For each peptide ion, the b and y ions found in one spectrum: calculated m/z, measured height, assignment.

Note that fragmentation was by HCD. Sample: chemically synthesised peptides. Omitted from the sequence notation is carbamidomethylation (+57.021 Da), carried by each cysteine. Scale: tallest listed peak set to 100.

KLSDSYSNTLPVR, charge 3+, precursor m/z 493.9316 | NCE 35
175.119; 24 "y_1"
186.124; 8 "y_3^2"
242.186; 2 "b_2"
274.187; 6 "y_2"
371.240; 100 "y_3"
391.190; 2 "b_7^2"
444.245; 4 "b_4"
484.324; 19 "y_4"
498.735; 3 "b_9^2"
531.277; 10 "b_5"
585.372; 14 "y_5"
694.341; 11 "b_6"
699.415; 7 "y_6"
781.373; 5 "b_7"
786.447; 3 "y_7"
895.416; 7 "b_8"
996.463; 5 "b_9"

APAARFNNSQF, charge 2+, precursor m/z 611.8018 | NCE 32
166.086; 59 "y_1"
169.097; 79 "b_2"
240.134; 31 "b_3"
294.145; 22 "y_2"
311.171; 8 "b_4"
364.696; 8 "b_7^2"
381.177; 7 "y_3"
421.717; 30 "b_8^2"
456.720; 24 "y_7^2"
465.233; 43 "b_9^2"
467.272; 34 "b_5"
529.262; 10 "b_10^2"
576.283; 13 "y_10^2"
614.341; 10 "b_6"
728.384; 48 "b_7"
756.331; 2 "y_6"
842.427; 97 "b_8"
912.432; 35 "y_7"
929.459; 100 "b_9"
983.469; 24 "y_8"
1054.506; 63 "y_9"
1057.517; 30 "b_10"
1151.559; 9 "y_10"

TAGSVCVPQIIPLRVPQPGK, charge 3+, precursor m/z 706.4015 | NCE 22
147.113; 2 "y_1"
173.092; 33 "b_2"
230.114; 9 "b_3"
301.187; 5 "y_3"
317.146; 17 "b_4"
416.214; 18 "b_5"
496.306; 8 "y_9^2"
526.298; 1 "y_5"
552.848; 3 "y_10^2"
576.245; 4 "b_6"
609.390; 1 "y_11^2"
673.419; 4 "y_12^2"
675.313; 12 "b_7"
721.946; 100 "y_13^2"
771.480; 23 "y_14^2"
851.495; 99 "y_15^2"
901.029; 31 "y_16^2"
944.545; 10 "y_17^2"
973.056; 53 "y_18^2"
991.605; 5 "y_9"
1013.508; 2 "b_10"
1104.689; 1 "y_10"
1126.593; 2 "b_11"

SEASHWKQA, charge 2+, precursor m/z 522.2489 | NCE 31
217.082; 100 "b_2"
218.114; 23 "y_2"
288.119; 21 "b_3"
335.177; 8 "y_5^2"
346.208; 16 "y_3"
378.693; 10 "y_6^2"
414.212; 28 "y_7^2"
477.725; 26 "b_8^2"
478.733; 12 "y_8^2"
512.210; 20 "b_5"
532.288; 24 "y_4"
669.347; 19 "y_5"
698.289; 28 "b_6"
756.379; 18 "y_6"
826.384; 31 "b_7"
827.416; 45 "y_7"

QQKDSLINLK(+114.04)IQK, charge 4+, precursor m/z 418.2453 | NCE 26
147.113; 57 "y_1"
194.631; 3 "y_3^2"
250.627; 4 "b_4^2"
257.124; 5 "b_2"
275.171; 37 "y_2"
294.143; 3 "b_5^2"
350.685; 5 "b_6^2"
372.242; 22 "y_5^2"
388.255; 100 "y_3"
407.227; 11 "b_7^2"
428.242; 8 "b_10^3"
429.264; 21 "y_6^2"
464.248; 15 "b_8^2"
485.806; 23 "y_7^2"
508.623; 4 "b_12^3"
520.790; 20 "b_9^2"
630.393; 59 "y_4"
641.859; 7 "b_10^2"
700.362; 20 "b_6"
743.477; 29 "y_5"
813.446; 8 "b_7"
857.520; 31 "y_6"
927.489; 4 "b_8"
1040.573; 6 "b_9"

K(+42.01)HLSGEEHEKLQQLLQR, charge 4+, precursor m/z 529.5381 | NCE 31
175.119; 29 "y_1"
303.178; 29 "y_2"
308.172; 64 "b_2"
416.262; 100 "y_3"
421.256; 23 "b_3"
431.586; 27 "y_10^3"
565.632; 45 "y_14^3"
567.297; 12 "b_14^3"
578.346; 29 "y_9^2"
603.327; 73 "y_15^3"
609.299; 11 "b_10^2"
646.875; 26 "y_10^2"
649.013; 36 "y_16^3"
657.404; 37 "y_5"
694.352; 37 "b_6"
804.429; 25 "y_13^2"
823.394; 25 "b_7"
847.945; 35 "y_14^2"

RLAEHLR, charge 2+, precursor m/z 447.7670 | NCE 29
175.119; 100 "y_1"
270.192; 4 "b_2"
288.203; 6 "y_2"
304.169; 39 "b_5^2"
313.174; 1 "y_5^2"
341.230; 4 "b_3"
360.711; 13 "b_6^2"
369.716; 9 "y_6^2"
425.262; 43 "y_3"
470.272; 40 "b_4"
554.305; 6 "y_4"
607.331; 49 "b_5"
625.342; 33 "y_5"
720.415; 44 "b_6"
738.426; 49 "y_6"

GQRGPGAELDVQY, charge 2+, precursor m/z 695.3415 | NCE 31
182.081; 9 "y_1"
186.087; 3 "b_2"
310.140; 19 "y_2"
342.188; 6 "b_3"
377.186; 11 "b_8^2"
399.210; 4 "b_4"
433.728; 6 "b_9^2"
491.241; 43 "b_10^2"
540.775; 9 "b_11^2"
553.284; 5 "b_6"
604.805; 3 "b_12^2"
624.321; 10 "b_7"
753.364; 27 "b_8"
866.448; 16 "b_9"
981.475; 100 "b_10"
1080.543; 36 "b_11"
1208.602; 6 "b_12"

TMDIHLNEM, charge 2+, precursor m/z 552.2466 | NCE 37
150.058; 100 "y_1"
233.095; 39 "b_2"
279.101; 5 "y_2"
299.636; 3 "b_5^2"
348.122; 50 "b_3"
393.144; 4 "y_3"
461.206; 6 "b_4"
506.228; 6 "y_4"
598.265; 50 "b_5"
643.287; 56 "y_5"
711.349; 36 "b_6"
756.371; 12 "y_6"
825.392; 18 "b_7"
871.398; 30 "y_7"
954.435; 9 "b_8"
1002.438; 7 "y_8"

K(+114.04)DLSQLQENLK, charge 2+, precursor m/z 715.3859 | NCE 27
147.113; 22 "y_1"
260.197; 15 "y_2"
358.172; 46 "b_2"
374.240; 24 "y_3"
471.256; 52 "b_3"
503.282; 36 "y_4"
528.770; 4 "b_8^2"
558.288; 19 "b_4"
631.341; 42 "y_5"
642.333; 5 "b_10^2"
686.347; 22 "b_5"
744.425; 49 "y_6"
799.431; 27 "b_6"
872.484; 36 "y_7"
927.489; 20 "b_7"
959.516; 100 "y_8"
1056.532; 16 "b_8"
1072.600; 93 "y_9"
1170.575; 17 "b_9"
1187.627; 40 "y_10"
1283.659; 14 "b_10"

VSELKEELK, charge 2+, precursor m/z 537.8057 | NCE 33
147.113; 40 "y_1"
187.108; 21 "b_2"
260.197; 37 "y_2"
316.150; 13 "b_3"
380.234; 18 "y_6^2"
389.239; 8 "y_3"
429.234; 6 "b_4"
444.755; 14 "y_7^2"
488.271; 100 "y_8^2"
518.282; 25 "y_4"
646.377; 41 "y_5"
686.372; 8 "b_6"
759.461; 54 "y_6"
815.415; 17 "b_7"
888.504; 43 "y_7"
928.499; 4 "b_8"
975.536; 72 "y_8"

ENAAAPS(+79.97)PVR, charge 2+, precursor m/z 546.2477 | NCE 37
175.119; 58 "y_1"
244.093; 61 "b_2"
315.130; 38 "b_3"
318.149; 47 "y_5^2"
353.668; 9 "y_6^2"
371.240; 100 "y_3"
386.167; 12 "b_4"
538.238; 13 "y_4"
635.291; 38 "y_5"
706.328; 27 "y_6"
777.365; 26 "y_7"
848.403; 16 "y_8"

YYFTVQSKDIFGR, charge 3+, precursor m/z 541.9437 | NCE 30
175.119; 2 "y_1"
232.140; 3 "y_2"
327.134; 14 "b_2"
379.209; 7 "y_3"
475.756; 8 "y_8^2"
492.293; 10 "y_4"
525.291; 21 "y_9^2"
575.814; 34 "y_10^2"
607.320; 13 "y_5"
649.349; 100 "y_11^2"
730.880; 27 "y_12^2"
735.415; 8 "y_6"
822.447; 27 "y_7"
950.505; 20 "y_8"
1049.574; 9 "y_9"
1150.621; 4 "y_10"